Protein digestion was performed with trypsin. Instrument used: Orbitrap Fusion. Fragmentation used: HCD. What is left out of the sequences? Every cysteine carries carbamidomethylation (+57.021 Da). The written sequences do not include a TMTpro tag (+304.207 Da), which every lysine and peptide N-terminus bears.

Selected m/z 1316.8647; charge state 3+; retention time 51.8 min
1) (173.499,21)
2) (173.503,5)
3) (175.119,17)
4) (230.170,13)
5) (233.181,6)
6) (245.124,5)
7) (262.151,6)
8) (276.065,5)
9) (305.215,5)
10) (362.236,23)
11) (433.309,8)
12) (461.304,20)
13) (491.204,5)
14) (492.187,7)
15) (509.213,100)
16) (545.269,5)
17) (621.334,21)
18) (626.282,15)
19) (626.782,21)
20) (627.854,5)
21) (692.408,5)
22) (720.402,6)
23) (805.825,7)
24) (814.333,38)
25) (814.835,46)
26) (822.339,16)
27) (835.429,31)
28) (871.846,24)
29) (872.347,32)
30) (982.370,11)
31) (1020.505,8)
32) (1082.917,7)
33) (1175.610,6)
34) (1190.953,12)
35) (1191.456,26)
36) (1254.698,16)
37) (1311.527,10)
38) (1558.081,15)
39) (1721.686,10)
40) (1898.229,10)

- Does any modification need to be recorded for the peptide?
  None to report.

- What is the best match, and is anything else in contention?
  GVCVDGQCICDSEYSGDDCSELRCPTDCSSR (0.99)

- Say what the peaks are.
  y1+ (175.119) | y2-NH3+ (245.124) | y2+ (262.151) | int. CD (276.065) | tag ion (305.215) | b1+ (362.236) | a2+ (433.309) | b2+ (461.304) | y4-H2O+ (491.204) | y4-NH3+ (492.187) | y4+ (509.213) | b3+ (621.334) | y10++ (626.282) | y10++ isotope (626.782) | a4+ (692.408) | b4+ (720.402) | y13-NH3++ (805.825) | y13++ (814.333) | y13++ isotope (814.835) | y7+ (822.339) | b5+ (835.429) | y14++ (871.846) | y14++ isotope (872.347) | y8+ (982.370) | b7+ (1020.505) | y18++ (1082.917) | y20++ (1190.953) | y20++ isotope (1191.456)